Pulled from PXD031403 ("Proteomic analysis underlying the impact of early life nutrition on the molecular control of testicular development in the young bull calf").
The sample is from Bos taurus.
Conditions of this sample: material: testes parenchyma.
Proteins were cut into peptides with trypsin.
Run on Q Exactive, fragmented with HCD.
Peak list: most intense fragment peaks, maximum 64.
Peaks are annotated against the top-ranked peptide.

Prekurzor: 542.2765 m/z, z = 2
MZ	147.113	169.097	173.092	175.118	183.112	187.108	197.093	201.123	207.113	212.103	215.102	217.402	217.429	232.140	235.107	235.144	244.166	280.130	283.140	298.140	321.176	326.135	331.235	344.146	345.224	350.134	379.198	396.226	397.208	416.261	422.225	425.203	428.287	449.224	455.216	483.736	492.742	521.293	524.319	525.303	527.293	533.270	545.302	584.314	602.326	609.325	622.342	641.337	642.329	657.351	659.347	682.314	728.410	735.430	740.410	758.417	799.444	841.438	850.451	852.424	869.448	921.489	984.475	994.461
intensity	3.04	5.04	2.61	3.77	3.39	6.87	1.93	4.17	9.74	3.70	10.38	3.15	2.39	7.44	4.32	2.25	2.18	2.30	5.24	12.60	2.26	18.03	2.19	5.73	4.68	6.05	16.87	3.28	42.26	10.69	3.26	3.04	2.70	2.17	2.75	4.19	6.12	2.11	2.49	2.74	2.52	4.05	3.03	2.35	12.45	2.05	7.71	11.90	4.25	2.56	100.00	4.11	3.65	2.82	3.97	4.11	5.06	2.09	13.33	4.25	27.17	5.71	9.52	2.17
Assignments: 175.118 -> y1 +R; 232.140 -> y2 +G; 345.224 -> y3 +L; 416.261 -> y4 +A; 545.302 -> y5 +E; 602.326 -> y6 +G; 659.347 -> y7 +G; 758.417 -> y8 +V; 869.448 -> y9 +E[-18.0106]; 984.475 -> y10 +D; 492.742 -> y10^2+; 215.102 -> b2 +VD; 326.135 -> b3 +E[-18.0106]; 425.203 -> b4 +V; 527.293 -> y5-H2O; 584.314 -> y6-H2O; 641.337 -> y7-H2O; 321.176 -> y7-H2O^2+; 740.410 -> y8-H2O; 483.736 -> y10-H2O^2+; 197.093 -> b2-H2O; 187.108 -> a2; 298.140 -> a3; 397.208 -> a4; 533.270 -> precursor-H2O^2+
Best hit: VDE[-18.0106]VGGEALGR, 90%
Formula: C45H74N14O17 | Calculated monoisotopic mass: 1082.5356 Da | Precursor mass error: +2.6 ppm | Intensity explained: 66% | Backbone bonds with an ion: 10 of 10 | Neutral mass: 1082.538 Da | Residues the ladder does not order: none